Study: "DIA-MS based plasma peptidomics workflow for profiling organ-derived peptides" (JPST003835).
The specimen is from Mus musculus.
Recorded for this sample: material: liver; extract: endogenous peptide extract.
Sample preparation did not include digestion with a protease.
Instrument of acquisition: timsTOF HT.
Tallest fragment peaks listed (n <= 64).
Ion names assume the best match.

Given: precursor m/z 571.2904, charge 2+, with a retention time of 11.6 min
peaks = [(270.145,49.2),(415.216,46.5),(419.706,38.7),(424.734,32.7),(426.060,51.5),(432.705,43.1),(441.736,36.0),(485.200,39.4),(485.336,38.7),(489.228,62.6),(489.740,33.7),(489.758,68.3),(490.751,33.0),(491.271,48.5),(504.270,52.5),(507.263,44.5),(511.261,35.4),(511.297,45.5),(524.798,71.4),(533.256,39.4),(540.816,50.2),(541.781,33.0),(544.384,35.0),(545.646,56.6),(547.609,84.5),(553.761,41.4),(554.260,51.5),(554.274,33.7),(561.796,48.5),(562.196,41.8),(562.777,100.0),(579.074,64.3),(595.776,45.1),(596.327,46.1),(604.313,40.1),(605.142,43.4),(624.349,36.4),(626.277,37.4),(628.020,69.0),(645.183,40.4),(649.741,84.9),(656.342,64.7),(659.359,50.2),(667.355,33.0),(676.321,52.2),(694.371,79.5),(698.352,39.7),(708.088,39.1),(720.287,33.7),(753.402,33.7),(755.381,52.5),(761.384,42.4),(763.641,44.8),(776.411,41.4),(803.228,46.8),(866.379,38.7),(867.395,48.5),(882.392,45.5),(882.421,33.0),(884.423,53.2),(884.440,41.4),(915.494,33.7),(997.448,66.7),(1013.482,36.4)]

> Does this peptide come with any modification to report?
Negative.

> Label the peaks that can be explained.
511.261	y4
624.349	y5 +I
755.381	y6 +M
884.423	y7 +E
1013.482	y8 +E
882.421	b7
867.395	y7-NH3
432.705	b7-H2O²⁺
489.740	b8-NH3²⁺
562.777	p-NH3²⁺

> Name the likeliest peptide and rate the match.
1. KEEMIHNLQ - 99%